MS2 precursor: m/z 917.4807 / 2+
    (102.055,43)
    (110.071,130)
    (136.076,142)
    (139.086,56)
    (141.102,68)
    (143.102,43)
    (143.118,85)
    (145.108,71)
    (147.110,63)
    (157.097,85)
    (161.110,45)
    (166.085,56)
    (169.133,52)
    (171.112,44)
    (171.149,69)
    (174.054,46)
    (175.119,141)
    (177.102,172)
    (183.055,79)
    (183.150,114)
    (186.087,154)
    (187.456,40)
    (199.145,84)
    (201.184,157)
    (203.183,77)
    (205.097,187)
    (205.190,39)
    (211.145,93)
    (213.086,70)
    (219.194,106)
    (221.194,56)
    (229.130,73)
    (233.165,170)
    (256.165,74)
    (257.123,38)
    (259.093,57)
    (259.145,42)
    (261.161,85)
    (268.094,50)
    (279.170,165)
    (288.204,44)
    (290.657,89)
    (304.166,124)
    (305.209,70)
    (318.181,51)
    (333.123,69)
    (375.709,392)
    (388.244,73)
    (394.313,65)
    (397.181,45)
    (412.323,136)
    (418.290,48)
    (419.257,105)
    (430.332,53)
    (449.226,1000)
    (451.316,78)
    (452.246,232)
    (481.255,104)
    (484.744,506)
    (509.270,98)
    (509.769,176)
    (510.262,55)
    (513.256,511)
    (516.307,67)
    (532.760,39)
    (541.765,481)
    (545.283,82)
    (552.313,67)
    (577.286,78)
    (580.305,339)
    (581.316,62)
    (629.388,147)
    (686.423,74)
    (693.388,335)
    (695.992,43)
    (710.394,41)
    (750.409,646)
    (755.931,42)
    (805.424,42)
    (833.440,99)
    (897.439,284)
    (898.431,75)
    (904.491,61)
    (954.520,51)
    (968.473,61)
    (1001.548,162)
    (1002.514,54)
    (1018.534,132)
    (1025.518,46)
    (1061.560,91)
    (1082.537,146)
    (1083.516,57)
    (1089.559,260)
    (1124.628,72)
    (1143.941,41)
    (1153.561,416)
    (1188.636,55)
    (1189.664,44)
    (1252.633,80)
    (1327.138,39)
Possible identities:
  (itraq8)-M(ox)GALGM(ox)AGGAVVGFLF (99%)
PTMs: an iTRAQ 8-plex tag on the N-terminus, oxidation on M1 and oxidation on M6; Chemical formula: C76[13C]7H132N19[15N]O22S2; Intensity explained: 33%; Cleavages seen: 13 of 15; Protein's organism: Phaeodactylum tricornutum; Observed mass: 1832.947 Da; Stretches of unproven order: V12-F14
Peak identities: 750.409 -> b5, 1153.561 -> b10, 580.305 -> b3, 693.388 -> b4, 897.439 -> b6, 1089.559 -> b10-64, 452.246 -> b1, 279.170 -> y2, 186.087 -> int(AGG), 629.388 -> b4-64, 1082.537 -> b9, 304.166 -> int(VGF), 509.270 -> b2, 261.161 -> y2-18, 1252.633 -> b11, 256.165 -> int(VVG), 305.209 -> cleaved tag, 333.123 -> int(GM(ox)AG), 552.313 -> a3, 516.307 -> b3-64, 968.473 -> b7, 166.085 -> y1, 1188.636 -> b11-64, 318.181 -> int(GFL), 1025.518 -> b8, 257.123 -> int(AGGA)

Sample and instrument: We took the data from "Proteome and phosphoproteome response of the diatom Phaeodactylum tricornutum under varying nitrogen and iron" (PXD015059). The sample was prepared from Phaeodactylum tricornutum. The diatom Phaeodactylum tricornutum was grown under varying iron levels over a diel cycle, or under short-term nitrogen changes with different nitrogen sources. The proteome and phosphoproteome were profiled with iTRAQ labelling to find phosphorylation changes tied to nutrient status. Experimental condition: material: cells. Proteins were digested with trypsin. Tandem mass spectra were obtained on LTQ Orbitrap Velos.